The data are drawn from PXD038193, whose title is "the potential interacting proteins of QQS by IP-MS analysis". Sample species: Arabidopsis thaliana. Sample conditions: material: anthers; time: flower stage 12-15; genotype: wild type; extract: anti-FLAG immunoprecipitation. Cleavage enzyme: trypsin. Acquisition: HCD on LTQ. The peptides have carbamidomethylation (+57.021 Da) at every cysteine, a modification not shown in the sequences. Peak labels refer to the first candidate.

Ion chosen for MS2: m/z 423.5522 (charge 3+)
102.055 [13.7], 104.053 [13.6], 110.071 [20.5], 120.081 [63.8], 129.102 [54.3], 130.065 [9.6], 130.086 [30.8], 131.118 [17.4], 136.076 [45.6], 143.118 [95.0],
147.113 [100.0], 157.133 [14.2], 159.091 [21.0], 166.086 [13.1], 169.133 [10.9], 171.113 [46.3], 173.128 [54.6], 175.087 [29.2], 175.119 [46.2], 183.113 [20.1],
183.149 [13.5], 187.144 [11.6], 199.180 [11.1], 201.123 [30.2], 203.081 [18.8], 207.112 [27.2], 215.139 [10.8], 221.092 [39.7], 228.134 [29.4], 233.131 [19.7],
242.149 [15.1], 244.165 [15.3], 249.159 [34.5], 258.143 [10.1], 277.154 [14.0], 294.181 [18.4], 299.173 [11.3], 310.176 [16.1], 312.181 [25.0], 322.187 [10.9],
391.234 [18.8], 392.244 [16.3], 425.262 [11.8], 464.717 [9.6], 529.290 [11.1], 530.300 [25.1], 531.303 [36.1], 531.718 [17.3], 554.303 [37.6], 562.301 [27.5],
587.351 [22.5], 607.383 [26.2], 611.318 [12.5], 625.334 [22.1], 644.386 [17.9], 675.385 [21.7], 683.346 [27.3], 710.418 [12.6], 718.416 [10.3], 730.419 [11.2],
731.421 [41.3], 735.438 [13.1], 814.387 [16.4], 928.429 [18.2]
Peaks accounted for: y1 = 175.119, y2 = 312.181, y3 = 425.262, y4 = 554.303, y5 = 683.346, y6 = 814.387, y7 = 928.429, y7^2 = 464.717, b2 = 171.113, b3 = 228.134, a2 = 143.118, imm(E) = 102.055, imm(M) = 104.053, imm(H) = 110.071
Call: LGGINMEELHR (99%)
Mods: none | Formula: C53H89N17O17S | Monoisotopic mass: 1267.6343 Da | Intensity explained: 26% | Cleavages seen: 9 of 10 | Precursor neutral mass: 1267.635 Da